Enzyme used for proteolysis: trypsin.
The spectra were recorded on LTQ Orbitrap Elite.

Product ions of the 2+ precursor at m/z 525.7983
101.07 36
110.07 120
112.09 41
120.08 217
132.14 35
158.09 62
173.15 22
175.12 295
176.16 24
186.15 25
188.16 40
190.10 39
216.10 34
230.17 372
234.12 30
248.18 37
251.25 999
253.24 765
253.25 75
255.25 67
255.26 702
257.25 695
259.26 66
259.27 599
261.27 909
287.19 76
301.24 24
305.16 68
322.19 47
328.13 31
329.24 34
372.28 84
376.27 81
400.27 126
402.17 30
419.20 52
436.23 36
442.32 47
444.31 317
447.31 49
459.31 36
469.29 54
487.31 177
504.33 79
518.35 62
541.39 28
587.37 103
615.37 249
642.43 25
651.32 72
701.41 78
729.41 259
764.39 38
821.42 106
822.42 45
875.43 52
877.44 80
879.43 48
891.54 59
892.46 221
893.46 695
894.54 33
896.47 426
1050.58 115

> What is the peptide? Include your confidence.
(+229.16)-GLSQNFR
Probability correct: 99%

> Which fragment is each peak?
y1	175.12
y2	322.19
y3	436.23
y5	651.32
b1	287.19
b2	400.27
b3	487.31
b4	615.37
b5	729.41
y1-NH3	158.09
y2-NH3	305.16
y3-NH3	419.20
b3-H2O	469.29
a2	372.28
a3	459.31
a4	587.37
a5	701.41
p	1050.58
imm Q	101.07
imm R-NH3	112.09
imm F	120.08
whole tag	230.17